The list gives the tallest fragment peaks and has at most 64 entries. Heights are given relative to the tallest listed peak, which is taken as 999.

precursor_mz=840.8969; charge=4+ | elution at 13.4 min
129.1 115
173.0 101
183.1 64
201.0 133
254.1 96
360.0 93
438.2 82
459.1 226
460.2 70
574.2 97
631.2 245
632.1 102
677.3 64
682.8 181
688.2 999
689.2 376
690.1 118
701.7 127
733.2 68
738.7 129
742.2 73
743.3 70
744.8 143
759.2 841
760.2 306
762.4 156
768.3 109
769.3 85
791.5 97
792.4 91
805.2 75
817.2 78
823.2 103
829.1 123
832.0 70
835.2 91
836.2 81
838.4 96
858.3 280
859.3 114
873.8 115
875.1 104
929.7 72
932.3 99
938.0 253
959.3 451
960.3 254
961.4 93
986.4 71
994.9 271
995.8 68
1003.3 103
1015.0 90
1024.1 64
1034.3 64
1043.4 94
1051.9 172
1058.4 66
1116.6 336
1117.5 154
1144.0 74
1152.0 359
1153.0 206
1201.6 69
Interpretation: KSASSTGANAGAGEDGKADAQNGGEAVTVAGGDVGGAR
Estimated probability: 99%
Modified residues: none
Elemental formula: C132H218N46O57
Calculated monoisotopic mass: 3359.5574 Da
Error: +0.3 ppm
Explained intensity: 68%
Bonds covered: 19 of 37
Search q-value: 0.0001
Protein match: LD30155p (lost, Q9VN21)
Protein's organism: Drosophila melanogaster
Measured neutral mass: 3359.558 Da
Order not shown by the fragments: K1-A10, G13-D19, G35-R38
Labelled peaks: y8 = 688.2 | y9 = 759.2 | y11 = 959.3 | y8 13C = 689.2 | b26²⁺ = 1152.0 | b25²⁺ = 1116.6 | y9 13C = 760.2 | y10 = 858.3 | b22²⁺ = 994.9 | y11 13C = 960.3 | b21²⁺ = 938.0 | y7 = 631.2 | y5 = 459.1 | b23³⁺ = 682.8 | b24²⁺ = 1051.9 | b25³⁺ = 744.8 | b24³⁺ = 701.7 | b20²⁺ = 873.8 | y10 13C = 859.3 | b12 = 1003.3 | y7 13C = 632.1 | b11 = 932.3 | y6 = 574.2 | b19²⁺ = 838.4 | y4 = 360.0 | b10²⁺ = 438.2 | y9-NH3 = 742.2 | y5 13C = 460.2 | b27²⁺ = 1201.6 | y12 = 1058.4

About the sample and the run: Species listed for the study: Drosophila melanogaster and Homo sapiens. Experimental condition: strain: S2. Protein digestion was performed with trypsin. Recorded on Orbitrap Fusion. Fragments were measured at unit resolution, so match them within 0.5 m/z.